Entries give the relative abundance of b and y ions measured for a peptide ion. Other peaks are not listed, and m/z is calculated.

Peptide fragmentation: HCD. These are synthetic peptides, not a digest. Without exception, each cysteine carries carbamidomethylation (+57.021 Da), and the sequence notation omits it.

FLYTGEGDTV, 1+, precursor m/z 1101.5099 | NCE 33
-----
219.134/20 (y2)
261.160/100 (b2)
424.223/20 (b3)
525.271/9 (b4)
577.246/13 (y6)
582.292/7 (b5)
678.294/20 (y7)
711.335/6 (b6)
841.357/7 (y8)
-----

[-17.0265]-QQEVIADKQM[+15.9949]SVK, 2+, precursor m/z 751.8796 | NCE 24
-----
147.113/16 (y1)
240.098/15 (b2)
246.181/6 (y2)
333.213/9 (y3)
369.140/69 (b3)
461.737/5 (y8^2+)
468.209/100 (b4)
480.249/6 (y4)
518.279/19 (y9^2+)
567.813/29 (y10^2+)
581.293/42 (b5)
585.777/5 (b10^2+)
608.307/12 (y5)
632.334/12 (y11^2+)
652.330/11 (b6)
736.402/31 (y6)
851.429/32 (y7)
922.466/90 (y8)
1023.511/3 (b9)
1035.550/52 (y9)
1134.619/4 (y10)
1170.546/4 (b10)
1257.578/4 (b11)
1356.646/5 (b12)
-----

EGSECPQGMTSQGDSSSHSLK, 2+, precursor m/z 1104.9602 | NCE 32
-----
147.113/11 (y1)
260.197/5 (y2)
274.103/16 (b3)
347.229/36 (y3)
403.146/26 (b4)
484.288/28 (y4)
563.177/18 (b5)
571.320/28 (y5)
658.352/20 (y6)
745.384/66 (y7)
788.288/13 (b7)
823.876/73 (y16^2+)
845.309/8 (b8)
860.411/10 (y8)
903.891/31 (y17^2+)
917.432/71 (y9)
976.350/11 (b9)
1045.491/18 (y10)
1132.523/65 (y11)
1233.571/94 (y12)
1364.611/24 (y13)
1421.633/100 (y14)
1646.744/91 (y16)
-----

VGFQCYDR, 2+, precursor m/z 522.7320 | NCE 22
-----
157.097/14 (b2)
175.119/10 (y1)
290.146/9 (y2)
304.166/15 (b3)
371.153/16 (y5^2+)
432.224/16 (b4)
444.687/100 (y6^2+)
453.209/18 (y3)
473.198/24 (y7^2+)
592.255/3 (b5)
613.240/60 (y4)
741.298/45 (y5)
755.318/1 (b6)
870.345/4 (b7)
888.367/17 (y6)
945.388/47 (y7)
-----

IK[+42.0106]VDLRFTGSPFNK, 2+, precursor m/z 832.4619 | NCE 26
-----
147.113/12 (y1)
261.156/42 (y2)
284.197/55 (b2)
383.265/12 (b3)
408.224/4 (y3)
498.292/16 (b4)
505.277/65 (y4)
580.327/10 (b10^2+)
583.819/14 (y10^2+)
592.309/7 (y5)
628.854/3 (b11^2+)
641.333/4 (y11^2+)
649.330/16 (y6)
690.867/11 (y12^2+)
702.388/13 (b12^2+)
750.378/8 (y7)
759.409/13 (b13^2+)
767.477/10 (b6)
775.920/24 (y13^2+)
897.446/3 (y8)
914.546/11 (b7)
1015.594/23 (b8)
1053.548/7 (y9)
1072.615/17 (b9)
1159.647/100 (b10)
1166.632/31 (y10)
1281.659/18 (y11)
1380.727/32 (y12)
1403.768/42 (b12)
1517.811/15 (b13)
-----

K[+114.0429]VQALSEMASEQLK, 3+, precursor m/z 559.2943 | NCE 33
-----
147.113/22 (y1)
260.197/17 (y2)
342.214/7 (b2)
388.255/13 (y3)
470.272/13 (b3)
517.298/9 (y4)
541.309/49 (b4)
604.330/70 (y5)
654.393/28 (b5)
675.367/100 (y6)
741.425/10 (b6)
806.408/52 (y7)
870.468/44 (b7)
935.450/13 (y8)
1001.508/6 (b8)
1022.482/26 (y9)
-----

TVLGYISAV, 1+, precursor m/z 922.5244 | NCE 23
-----
189.123/1 (y2)
201.123/5 (b2)
276.155/5 (y3)
314.207/5 (b3)
371.229/15 (b4)
389.239/10 (y4)
534.292/100 (b5)
552.303/11 (y5)
609.324/15 (y6)
647.376/98 (b6)
722.408/46 (y7)
734.408/37 (b7)
805.445/44 (b8)
-----

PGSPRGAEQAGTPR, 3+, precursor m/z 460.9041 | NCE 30
-----
155.081/8 (b2)
175.119/2 (y1)
242.114/4 (b3)
272.172/4 (y2)
312.167/2 (b7^2+)
373.219/2 (y3)
376.688/4 (b8^2+)
430.241/16 (y4)
440.717/9 (b9^2+)
476.236/2 (b10^2+)
501.278/17 (y5)
570.299/16 (y11^2+)
613.815/23 (y12^2+)
623.326/1 (b7)
629.337/5 (y6)
642.326/100 (y13^2+)
752.369/6 (b8)
880.427/2 (b9)
886.438/1 (y9)
-----

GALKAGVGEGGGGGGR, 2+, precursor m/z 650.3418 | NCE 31
-----
175.119/2 (y1)
242.150/6 (b3)
370.245/6 (b4)
441.282/27 (b5)
460.226/2 (y6)
498.303/6 (b6)
517.248/16 (y7)
529.771/39 (y13^2+)
586.313/14 (y14^2+)
597.372/12 (b7)
621.831/2 (y15^2+)
646.290/6 (y8)
703.312/51 (y9)
783.436/2 (b9)
802.380/14 (y10)
859.402/80 (y11)
930.439/100 (y12)
1058.534/14 (y13)
-----

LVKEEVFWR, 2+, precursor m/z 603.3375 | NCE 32
-----
175.119/10 (y1)
213.160/9 (b2)
341.255/1 (b3)
361.198/6 (y2)
470.297/7 (b4)
497.261/87 (y7^2+)
508.267/15 (y3)
546.795/14 (y8^2+)
599.340/2 (b5)
607.335/21 (y4)
698.408/1 (b6)
736.378/47 (y5)
865.420/100 (y6)
993.515/80 (y7)
1092.584/7 (y8)
-----

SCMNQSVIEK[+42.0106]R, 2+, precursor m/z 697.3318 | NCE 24
-----
175.119/18 (y1)
248.070/85 (b2)
345.224/31 (y2)
379.110/19 (b3)
451.259/2 (y7^2+)
474.267/69 (y3)
493.153/21 (b4)
508.280/4 (y8^2+)
573.800/17 (y9^2+)
587.351/94 (y4)
621.212/27 (b5)
653.816/9 (y10^2+)
686.420/44 (y5)
708.244/10 (b6)
773.452/100 (y6)
807.312/11 (b7)
901.510/38 (y7)
920.396/7 (b8)
1015.553/65 (y8)
1049.439/3 (b9)
1146.594/57 (y9)
1219.545/3 (b10)
-----

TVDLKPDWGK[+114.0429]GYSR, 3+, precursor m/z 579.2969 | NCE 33
-----
175.119/14 (y1)
201.123/34 (b2)
262.151/5 (y2)
316.150/16 (b3)
362.690/6 (y5^2+)
391.201/3 (y6^2+)
425.214/2 (y3)
429.234/2 (b4)
482.236/36 (y4)
484.241/6 (y7^2+)
590.281/37 (y9^2+)
654.328/35 (y10^2+)
710.870/12 (y11^2+)
724.374/7 (y5)
768.384/45 (y12^2+)
781.395/20 (y6)
817.918/6 (y13^2+)
967.474/26 (y7)
1082.501/8 (y8)
1179.554/100 (y9)
1307.649/2 (y10)
-----

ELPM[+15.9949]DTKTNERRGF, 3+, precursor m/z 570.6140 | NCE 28
-----
243.134/13 (b2)
554.797/8 (y9^2+)
612.310/10 (y10^2+)
685.828/8 (y11^2+)
734.354/100 (y12^2+)
-----